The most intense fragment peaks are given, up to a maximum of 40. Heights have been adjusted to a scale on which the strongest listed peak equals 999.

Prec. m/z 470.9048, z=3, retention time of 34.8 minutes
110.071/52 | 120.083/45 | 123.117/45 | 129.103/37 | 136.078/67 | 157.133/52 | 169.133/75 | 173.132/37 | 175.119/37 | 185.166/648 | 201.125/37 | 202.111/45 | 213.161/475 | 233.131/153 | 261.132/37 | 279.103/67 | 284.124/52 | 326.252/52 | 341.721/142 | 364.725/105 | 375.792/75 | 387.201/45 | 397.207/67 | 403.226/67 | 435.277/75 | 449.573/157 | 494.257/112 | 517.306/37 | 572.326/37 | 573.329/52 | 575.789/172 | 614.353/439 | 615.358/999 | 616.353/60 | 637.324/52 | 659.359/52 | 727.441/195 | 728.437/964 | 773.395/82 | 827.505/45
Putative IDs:
1) M(+15.99)IYDVNSHLFR (0.99)
Modified residues: oxidation on M1 | Formula: C63H95N17O18S | Monoisotopic mass: 1409.6762 Da | Precursor mass error: +11.6 ppm | Matched intensity: 16% | Neutral mass: 1409.693 Da
Assignments: 575.789 [y9++], 233.131 [a2+], 494.257 [y8++], 773.395 [y6+], 435.277 [y3+], 136.078 [Y immonium], 110.071 [H immonium], 659.359 [y5+], 120.083 [F immonium], 387.201 [y6++], 175.119 [y1+], 261.132 [b2+], 572.326 [y4+]

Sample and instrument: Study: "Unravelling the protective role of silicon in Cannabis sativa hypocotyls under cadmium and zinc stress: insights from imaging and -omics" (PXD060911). Organism: Cannabis sativa. Digestion protease: trypsin. Tandem mass spectra were obtained on TripleTOF 6600 by means of CID fragmentation.